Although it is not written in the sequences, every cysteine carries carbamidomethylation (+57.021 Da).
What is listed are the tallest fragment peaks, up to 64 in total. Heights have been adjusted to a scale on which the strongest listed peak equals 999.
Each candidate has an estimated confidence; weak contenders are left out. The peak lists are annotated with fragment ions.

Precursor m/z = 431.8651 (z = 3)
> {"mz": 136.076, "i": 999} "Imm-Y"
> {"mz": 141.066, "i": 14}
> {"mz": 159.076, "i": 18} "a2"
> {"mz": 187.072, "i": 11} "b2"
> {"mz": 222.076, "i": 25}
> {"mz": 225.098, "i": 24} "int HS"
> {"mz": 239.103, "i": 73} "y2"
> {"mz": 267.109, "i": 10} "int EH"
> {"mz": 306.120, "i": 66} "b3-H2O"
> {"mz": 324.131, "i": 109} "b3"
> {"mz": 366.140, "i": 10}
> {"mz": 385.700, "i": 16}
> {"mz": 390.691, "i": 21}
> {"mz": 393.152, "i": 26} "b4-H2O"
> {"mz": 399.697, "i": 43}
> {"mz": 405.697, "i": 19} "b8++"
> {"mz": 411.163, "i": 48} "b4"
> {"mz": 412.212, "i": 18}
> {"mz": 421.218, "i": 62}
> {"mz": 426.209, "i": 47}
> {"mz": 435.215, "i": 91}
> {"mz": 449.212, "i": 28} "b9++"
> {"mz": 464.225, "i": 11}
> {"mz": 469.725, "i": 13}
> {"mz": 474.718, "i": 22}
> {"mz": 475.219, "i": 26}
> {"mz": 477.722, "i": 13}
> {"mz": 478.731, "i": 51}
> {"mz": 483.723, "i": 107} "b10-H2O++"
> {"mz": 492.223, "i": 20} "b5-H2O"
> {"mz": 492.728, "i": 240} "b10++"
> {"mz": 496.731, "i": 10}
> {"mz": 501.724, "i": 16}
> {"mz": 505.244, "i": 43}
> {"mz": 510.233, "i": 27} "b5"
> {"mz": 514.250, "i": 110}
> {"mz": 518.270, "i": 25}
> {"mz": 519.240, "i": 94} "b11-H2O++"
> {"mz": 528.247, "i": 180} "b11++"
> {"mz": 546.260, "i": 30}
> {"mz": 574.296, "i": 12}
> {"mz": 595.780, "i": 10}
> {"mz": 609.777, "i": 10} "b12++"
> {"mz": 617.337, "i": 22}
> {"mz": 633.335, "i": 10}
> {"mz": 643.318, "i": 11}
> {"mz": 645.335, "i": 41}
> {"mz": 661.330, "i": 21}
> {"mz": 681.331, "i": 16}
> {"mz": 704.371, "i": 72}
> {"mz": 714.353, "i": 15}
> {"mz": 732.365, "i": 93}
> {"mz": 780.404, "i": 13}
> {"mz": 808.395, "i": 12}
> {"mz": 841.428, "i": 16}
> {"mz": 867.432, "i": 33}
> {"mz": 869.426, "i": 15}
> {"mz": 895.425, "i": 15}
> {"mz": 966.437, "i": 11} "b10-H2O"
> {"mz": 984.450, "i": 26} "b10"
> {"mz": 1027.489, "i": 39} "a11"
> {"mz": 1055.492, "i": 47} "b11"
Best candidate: GEHSVSGRSSAYG
Confidence in the match: 0.99
Mods: none; Precursor error: -0.8 ppm; Cleavages seen: 9 of 12; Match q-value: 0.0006; Observed mass: 1292.573 Da; Termini: one end was not made by the enzyme; Stretches of unproven order: G1-E2, S6-R8

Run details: Digestion: Asp-N. Instrument and fragmentation method: Orbitrap Exploris 480, HCD.